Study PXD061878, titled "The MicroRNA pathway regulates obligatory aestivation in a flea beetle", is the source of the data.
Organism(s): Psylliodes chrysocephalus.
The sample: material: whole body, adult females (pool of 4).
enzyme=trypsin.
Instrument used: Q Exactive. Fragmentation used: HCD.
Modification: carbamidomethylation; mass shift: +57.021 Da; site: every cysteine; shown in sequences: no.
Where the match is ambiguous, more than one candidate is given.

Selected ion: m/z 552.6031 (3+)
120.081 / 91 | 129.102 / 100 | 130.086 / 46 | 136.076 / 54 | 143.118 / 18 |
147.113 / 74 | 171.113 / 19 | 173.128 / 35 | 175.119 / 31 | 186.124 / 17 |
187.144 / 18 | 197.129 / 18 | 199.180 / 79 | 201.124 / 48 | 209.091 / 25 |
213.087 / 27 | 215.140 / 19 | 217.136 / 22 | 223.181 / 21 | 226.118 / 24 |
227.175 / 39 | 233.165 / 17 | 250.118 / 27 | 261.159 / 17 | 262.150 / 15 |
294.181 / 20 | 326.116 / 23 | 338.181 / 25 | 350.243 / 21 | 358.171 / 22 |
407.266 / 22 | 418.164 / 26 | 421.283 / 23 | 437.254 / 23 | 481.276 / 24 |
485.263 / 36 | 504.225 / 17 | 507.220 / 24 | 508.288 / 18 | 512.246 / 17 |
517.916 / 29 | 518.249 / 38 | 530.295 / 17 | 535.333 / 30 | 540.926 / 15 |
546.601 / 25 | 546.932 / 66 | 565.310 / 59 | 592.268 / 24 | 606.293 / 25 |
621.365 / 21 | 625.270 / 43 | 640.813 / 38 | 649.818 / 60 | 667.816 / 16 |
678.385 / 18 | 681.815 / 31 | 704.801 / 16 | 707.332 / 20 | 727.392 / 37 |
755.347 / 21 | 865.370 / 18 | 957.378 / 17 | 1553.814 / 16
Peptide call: NKDPLNDTVVDLFK, carrying a calcium ion in place of two protons (+37.947 Da) at an undetermined site [probable]
From protein: Myosin heavy chain, muscle (PSYICH_LOCUS1747, A0A9P0CBR1)
Location: 597-610
Species: Psylliodes chrysocephalus
Precursor neutral mass: 1654.787 Da
Matched peaks:
y1 147.113
y2 294.181
y3 407.266
y5 621.365
y11 2+ 649.818
y12 2+ 707.332
b3 358.171
b7 2+ 418.164
b11 2+ 625.270
b12 2+ 681.815
b13 2+ 755.347
y1-H2O 129.102
y1-NH3 130.086
y11-H2O 2+ 640.813
b2-NH3 226.118
p-H2O 3+ 546.601
p-NH3 3+ 546.932
immonium F 120.081